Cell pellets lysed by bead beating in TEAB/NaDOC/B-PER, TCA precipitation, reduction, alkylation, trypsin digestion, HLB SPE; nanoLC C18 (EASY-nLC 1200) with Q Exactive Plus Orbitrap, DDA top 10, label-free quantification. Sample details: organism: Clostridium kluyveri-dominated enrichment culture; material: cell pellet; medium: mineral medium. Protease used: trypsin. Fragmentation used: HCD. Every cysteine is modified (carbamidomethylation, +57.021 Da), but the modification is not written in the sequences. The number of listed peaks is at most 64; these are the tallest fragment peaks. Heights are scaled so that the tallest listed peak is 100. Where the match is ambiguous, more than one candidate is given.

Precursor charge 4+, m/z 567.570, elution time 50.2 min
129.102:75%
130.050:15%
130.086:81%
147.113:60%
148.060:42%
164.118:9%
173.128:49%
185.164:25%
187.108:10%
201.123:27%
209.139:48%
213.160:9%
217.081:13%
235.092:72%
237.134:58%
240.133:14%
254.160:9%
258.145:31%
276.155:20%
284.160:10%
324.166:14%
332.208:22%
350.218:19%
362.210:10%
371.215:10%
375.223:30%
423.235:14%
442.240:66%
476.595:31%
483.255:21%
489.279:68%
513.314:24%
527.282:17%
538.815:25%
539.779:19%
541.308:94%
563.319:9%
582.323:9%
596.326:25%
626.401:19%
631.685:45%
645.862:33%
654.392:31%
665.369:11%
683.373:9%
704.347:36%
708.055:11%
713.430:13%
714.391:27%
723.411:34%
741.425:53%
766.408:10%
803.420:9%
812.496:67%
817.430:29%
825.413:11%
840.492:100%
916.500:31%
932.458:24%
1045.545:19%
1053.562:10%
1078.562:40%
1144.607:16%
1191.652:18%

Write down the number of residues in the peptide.
20 residues.

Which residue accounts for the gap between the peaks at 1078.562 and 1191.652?
The residue mass of leucine or isoleucine (L/I) is 113.084, which matches the gap of 113.090.

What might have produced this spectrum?
RVGEVISVHVIPRPHTDVEK
Posterior probability: 98%

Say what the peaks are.
840.492 (b8), 541.308 (b5), 130.086 (y1-NH3), 129.102 (y1-H2O), 489.279 (b9²⁺), 812.496 (a8), 442.240 (b4), 147.113 (y1), 237.134 (internal VH), 741.425 (b7), 173.128 (internal IS-CO), 209.139 (internal VH-CO), 631.685 (b17³⁺), 1078.562 (y9), 704.347 (internal PRPHTD), 723.411 (b7-H2O), 645.862 (y11²⁺), 654.392 (b6), 258.145 (y2-H2O), 476.595 (y12³⁺), 375.223 (y3), 201.123 (internal IS), 714.391 (y12²⁺), 185.164 (internal VI-CO), 596.326 (y10²⁺), 538.815 (b10²⁺), 513.314 (a5), 276.155 (y2), 539.779 (y9²⁺), 350.218 (internal HVI), 626.401 (a6), 1191.652 (y10), 324.166 (internal SVH), 423.235 (internal SVHV), 713.430 (a7), 217.081 (internal TD), 825.413 (y7), 371.215 (b7²⁺), 362.210 (b7-H2O²⁺), 187.108 (internal SV), 254.160 (internal PR), 563.319 (prec-NH3⁴⁺), 213.160 (internal VI)

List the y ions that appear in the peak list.
y1, y2, y3, y7, y9, y10, y11 and y12.

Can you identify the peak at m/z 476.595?
m/z 476.595 corresponds to y12³⁺, i.e. the last 12 residues (HVIPRPHTDVEK), charge 3+.

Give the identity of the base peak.
m/z: 840.492 | Ion: b8 | Description: the first 8 residues (RVGEVISV), charge 1+